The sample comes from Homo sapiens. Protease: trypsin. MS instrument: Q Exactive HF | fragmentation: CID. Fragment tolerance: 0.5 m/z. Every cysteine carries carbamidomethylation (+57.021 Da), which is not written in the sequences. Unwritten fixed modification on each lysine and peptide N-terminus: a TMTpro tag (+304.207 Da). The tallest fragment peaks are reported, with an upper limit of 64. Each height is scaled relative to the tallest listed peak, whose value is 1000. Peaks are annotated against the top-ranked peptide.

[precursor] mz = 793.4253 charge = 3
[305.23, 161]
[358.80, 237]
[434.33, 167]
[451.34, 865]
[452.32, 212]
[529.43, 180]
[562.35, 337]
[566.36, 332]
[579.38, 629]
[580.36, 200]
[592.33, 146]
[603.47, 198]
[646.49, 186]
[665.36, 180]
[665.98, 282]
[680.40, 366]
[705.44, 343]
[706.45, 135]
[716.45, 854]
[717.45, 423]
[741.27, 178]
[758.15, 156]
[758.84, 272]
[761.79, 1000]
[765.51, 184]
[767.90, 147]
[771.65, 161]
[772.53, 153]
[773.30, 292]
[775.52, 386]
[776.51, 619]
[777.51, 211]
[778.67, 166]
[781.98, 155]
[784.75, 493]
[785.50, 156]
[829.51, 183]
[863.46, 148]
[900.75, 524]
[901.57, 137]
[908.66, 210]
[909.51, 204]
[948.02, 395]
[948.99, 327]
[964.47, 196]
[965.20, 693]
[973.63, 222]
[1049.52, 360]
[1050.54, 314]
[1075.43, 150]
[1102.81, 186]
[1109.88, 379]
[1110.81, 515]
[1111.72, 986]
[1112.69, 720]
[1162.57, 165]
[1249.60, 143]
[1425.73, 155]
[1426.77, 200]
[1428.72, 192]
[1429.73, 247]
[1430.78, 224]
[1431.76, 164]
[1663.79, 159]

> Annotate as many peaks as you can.
y1 +K: 451.34
y2 +Q: 579.38
y3 +H: 716.45
y3^2: 358.80
y4 +I: 829.51
y8^2: 665.36
y10^2 +AD: 758.84
b3 +ESA: 592.33
b4 +L: 705.44
b5 +A: 776.51
b6 +S: 863.46
b8 +AD: 1049.52
b9 +L: 1162.57
b10^2 +E: 646.49
b12^2 +EE: 775.52
b14^2 +IH: 900.75
b15^2 +Q: 964.47
y2-NH3: 562.35
y9-H2O: 1426.77
b1 or y1-NH3: 434.33
y1 13C: 452.32
y2 13C: 580.36
b4 13C: 706.45
y3 13C: 717.45
b5 13C: 777.51

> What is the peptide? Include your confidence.
ESALASADLEEEIHQK 99%

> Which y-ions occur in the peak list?
y1, y2, y3, y4, y8 and y10.